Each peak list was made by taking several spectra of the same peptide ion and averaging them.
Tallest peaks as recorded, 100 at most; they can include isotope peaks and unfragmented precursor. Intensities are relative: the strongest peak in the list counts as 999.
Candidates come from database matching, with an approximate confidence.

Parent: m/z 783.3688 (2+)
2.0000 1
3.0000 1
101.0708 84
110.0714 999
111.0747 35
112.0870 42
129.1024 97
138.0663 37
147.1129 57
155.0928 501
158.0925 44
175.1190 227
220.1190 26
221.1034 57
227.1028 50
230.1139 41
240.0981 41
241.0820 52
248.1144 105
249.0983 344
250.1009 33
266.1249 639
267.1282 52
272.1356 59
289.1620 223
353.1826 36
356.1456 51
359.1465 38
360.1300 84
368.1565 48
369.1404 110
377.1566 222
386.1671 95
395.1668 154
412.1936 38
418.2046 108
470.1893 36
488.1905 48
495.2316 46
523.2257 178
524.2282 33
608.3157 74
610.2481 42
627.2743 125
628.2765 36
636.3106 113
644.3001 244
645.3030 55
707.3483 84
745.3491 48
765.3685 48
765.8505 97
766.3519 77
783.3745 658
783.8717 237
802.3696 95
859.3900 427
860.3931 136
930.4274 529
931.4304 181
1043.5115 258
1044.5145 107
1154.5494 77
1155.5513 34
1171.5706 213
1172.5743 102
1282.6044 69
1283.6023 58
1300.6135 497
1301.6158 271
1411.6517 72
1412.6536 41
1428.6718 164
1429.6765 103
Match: HQEQLAGGTPEENR - confident, 99%
Elemental formula: C63H100N22O25; Share of listed intensity explained: 85%
Annotated peaks:
m/z 101.07: imm(Q)
m/z 110.07: imm(H)
m/z 111.07: imm(H) M+1
m/z 112.09: imm(R-NH3)
m/z 158.09: y1-NH3
m/z 175.12: y1
m/z 227.10: internal PE
m/z 248.11: b2-H2O
m/z 249.10: b2-NH3
m/z 250.10: b2-NH3 M+1
m/z 266.12: b2
m/z 267.13: b2 M+1
m/z 272.14: y2-NH3
m/z 289.16: y2
m/z 356.15: internal PEE
m/z 368.16: internal QEQ-H2O
m/z 377.16: b3-H2O
m/z 386.17: internal QEQ
m/z 395.17: b3
m/z 418.20: y3
m/z 470.19: internal PEEN
m/z 495.23: a4
m/z 523.23: b4
m/z 524.23: b4 M+1
m/z 608.32: a5
m/z 627.27: y5-NH3
m/z 628.28: y5-NH3 M+1
m/z 636.31: b5
m/z 644.30: y5
m/z 645.30: y5 M+1
m/z 707.35: b6
m/z 745.35: y6
m/z 783.37: prec++
m/z 783.87: prec++ M+1
m/z 802.37: y7
m/z 859.39: y8
m/z 860.39: y8 M+1
m/z 930.43: y9
m/z 931.43: y9 M+1
m/z 1043.51: y10
m/z 1044.51: y10 M+1
m/z 1154.55: y11-NH3
m/z 1155.55: y11-NH3 M+1
m/z 1171.57: y11
m/z 1172.57: y11 M+1
m/z 1282.60: y12-H2O
m/z 1283.60: y12-H2O M+1
m/z 1300.61: y12
m/z 1301.62: y12 M+1
m/z 1411.65: y13-NH3
m/z 1412.65: y13-NH3 M+1
m/z 1428.67: y13
m/z 1429.68: y13 M+1

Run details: The material is from Escherichia coli. The technique used to fragment the peptides was HCD.